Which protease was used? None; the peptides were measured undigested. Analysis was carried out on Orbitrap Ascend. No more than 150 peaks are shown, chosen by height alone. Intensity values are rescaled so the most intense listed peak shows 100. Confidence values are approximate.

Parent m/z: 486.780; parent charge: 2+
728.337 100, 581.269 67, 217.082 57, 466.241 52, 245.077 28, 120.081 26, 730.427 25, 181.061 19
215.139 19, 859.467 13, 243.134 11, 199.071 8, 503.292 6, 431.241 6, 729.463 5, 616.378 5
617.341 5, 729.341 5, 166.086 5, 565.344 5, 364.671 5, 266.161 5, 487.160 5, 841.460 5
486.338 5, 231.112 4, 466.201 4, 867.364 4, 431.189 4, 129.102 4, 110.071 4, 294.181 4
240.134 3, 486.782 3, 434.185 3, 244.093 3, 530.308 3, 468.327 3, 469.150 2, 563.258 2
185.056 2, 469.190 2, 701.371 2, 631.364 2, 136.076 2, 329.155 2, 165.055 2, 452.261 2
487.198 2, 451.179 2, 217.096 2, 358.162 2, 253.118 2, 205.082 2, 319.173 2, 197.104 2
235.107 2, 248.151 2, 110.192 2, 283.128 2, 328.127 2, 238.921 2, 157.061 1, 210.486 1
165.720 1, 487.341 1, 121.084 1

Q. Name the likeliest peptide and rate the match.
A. IEISVHKF
Conf.: 0.99

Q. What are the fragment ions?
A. immonium H at 110.071, immonium F at 120.081, immonium F iso1 at 121.084, y1 at 166.086, a2 at 215.139, b2 at 243.134, y2 at 294.181, y3 at 431.241, int SVHK at 452.261, precursor²⁺ at 486.782, y4 at 530.308, y5 at 617.341, y6 at 730.427, y7-H2O at 841.460, y7 at 859.467

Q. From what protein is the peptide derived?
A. Retinoblastoma-associated protein (RB1, P06400), residues 124 to 131.